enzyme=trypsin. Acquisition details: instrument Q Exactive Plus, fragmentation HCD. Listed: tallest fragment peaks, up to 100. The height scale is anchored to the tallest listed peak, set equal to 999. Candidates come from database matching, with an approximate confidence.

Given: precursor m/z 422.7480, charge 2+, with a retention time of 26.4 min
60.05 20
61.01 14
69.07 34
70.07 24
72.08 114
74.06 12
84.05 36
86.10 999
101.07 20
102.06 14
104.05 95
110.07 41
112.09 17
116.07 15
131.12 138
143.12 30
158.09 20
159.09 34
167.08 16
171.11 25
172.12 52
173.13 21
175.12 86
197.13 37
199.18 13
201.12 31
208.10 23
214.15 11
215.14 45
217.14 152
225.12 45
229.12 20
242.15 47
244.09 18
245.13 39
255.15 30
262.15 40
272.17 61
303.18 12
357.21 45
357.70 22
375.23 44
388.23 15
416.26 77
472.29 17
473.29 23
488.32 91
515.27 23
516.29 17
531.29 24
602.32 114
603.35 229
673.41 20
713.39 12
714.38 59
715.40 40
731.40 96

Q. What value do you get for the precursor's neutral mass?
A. It comes to 843.481 Da, via (m/z − 1.00728) × 2.

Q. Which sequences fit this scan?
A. IQDLLSR (0.99)

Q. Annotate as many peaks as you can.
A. 60.05 is S immonium, 84.05 is Q-NH3 immonium, 86.10 is L/I immonium, 101.07 is Q immonium, 112.09 is R-NH3 immonium, 158.09 is y1-NH3, 173.13 is internal LS-CO, 175.12 is y1, 201.12 is internal LS, 214.15 is a2, 225.12 is b2-NH3, 229.12 is internal DL, 242.15 is b2, 244.09 is internal QD, 262.15 is y2, 375.23 is y3, 488.32 is y4, 603.35 is y5, 713.39 is y6-H2O, 714.38 is y6-NH3, 731.40 is y6

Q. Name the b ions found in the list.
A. b2.

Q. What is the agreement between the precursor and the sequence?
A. The calculated m/z comes out at 422.7480, for an error of 0.0 ppm.